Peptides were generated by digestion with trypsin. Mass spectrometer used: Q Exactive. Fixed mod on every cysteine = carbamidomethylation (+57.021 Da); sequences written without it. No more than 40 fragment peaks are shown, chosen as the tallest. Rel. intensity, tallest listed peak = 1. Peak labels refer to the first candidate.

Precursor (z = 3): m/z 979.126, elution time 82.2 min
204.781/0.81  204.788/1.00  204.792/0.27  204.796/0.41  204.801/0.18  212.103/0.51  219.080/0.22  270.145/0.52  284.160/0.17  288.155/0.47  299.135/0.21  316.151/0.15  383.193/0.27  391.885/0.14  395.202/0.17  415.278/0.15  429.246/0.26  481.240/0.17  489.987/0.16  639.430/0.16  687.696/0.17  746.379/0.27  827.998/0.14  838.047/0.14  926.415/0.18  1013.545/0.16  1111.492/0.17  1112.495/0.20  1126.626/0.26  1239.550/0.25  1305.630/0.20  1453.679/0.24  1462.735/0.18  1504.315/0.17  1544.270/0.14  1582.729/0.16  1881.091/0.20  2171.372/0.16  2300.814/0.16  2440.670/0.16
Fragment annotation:
926.415  y(7)+
1239.550  y(10)+ +QGQ
1453.679  y(12)+ +TL
1582.729  y(13)+ +E
288.155  b(3)+ +SIS
1111.492  b(10)+
270.145  b(3)-H2O+
1112.495  b(10)+ M+1
Rank 1: SISMTSFTQQEIETLQGQGNEYCRK - 0.90
Mods: only the fixed ones | Calculated monoisotopic mass: 2934.3488 Da | Share of listed intensity explained: 22% | Backbone bonds with an ion: 6 of 24 | Precursor neutral mass: 2934.356 Da | Residues the ladder does not order: S1-S3, M4-Q10, E11-I12, T14-L15, Q16-Q18, G19-K25